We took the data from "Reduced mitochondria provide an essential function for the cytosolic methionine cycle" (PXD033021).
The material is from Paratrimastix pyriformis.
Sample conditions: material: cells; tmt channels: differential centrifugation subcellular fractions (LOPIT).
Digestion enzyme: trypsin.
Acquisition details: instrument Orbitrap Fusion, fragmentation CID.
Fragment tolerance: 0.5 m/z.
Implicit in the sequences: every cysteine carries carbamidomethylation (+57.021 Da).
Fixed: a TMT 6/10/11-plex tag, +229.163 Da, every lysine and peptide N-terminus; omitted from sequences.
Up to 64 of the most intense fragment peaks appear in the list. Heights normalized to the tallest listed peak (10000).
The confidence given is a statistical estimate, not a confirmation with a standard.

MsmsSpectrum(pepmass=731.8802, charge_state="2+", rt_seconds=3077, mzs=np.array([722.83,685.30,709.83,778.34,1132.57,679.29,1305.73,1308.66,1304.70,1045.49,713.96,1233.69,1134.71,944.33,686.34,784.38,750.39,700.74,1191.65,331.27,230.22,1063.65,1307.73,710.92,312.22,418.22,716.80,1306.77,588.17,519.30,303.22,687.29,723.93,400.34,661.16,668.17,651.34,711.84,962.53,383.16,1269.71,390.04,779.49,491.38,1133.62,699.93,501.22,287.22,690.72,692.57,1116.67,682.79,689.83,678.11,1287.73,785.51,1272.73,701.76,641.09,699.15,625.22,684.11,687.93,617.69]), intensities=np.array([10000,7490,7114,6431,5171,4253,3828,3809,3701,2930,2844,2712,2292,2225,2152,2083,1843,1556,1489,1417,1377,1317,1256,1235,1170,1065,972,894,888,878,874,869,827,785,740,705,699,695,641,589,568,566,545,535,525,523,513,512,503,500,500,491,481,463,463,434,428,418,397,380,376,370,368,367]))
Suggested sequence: TSTCVPSTAGPR (very high, 99%)
Modifications: only the fixed ones
Chemical formula: C57[13C]4H104N17[15N]O21S
Theoretical neutral mass: 1461.7449 Da
Error: +0.7 ppm
Explained intensity: 58%
Backbone bonds with an ion: 10 of 11
Source protein: Uncharacterized protein (PAPYR_6397, A0ABQ8UL08)
Measured neutral mass: 1461.746 Da
Order not shown by the fragments: P11-R12
Explained peaks:
  722.83 precursor-H2O++
  685.30 y7
  778.34 b5
  1132.57 y11
  679.29 b4
  1045.49 y10
  1134.71 b9
  944.33 y9
  686.34 y7 iso1
  784.38 y8
  750.39 a5
  1191.65 b10
  331.27 b1
  1063.65 b8
  312.22 y3-NH3
  418.22 b2
  588.17 y6
  519.30 b3
  303.22 a1
  661.16 b4-H2O
  651.34 a4
  962.53 b7
  383.16 y4-NH3
  779.49 b5 iso1
  491.38 a3
  1133.62 y11 iso1
  1116.67 b9-H2O
  785.51 y8 iso1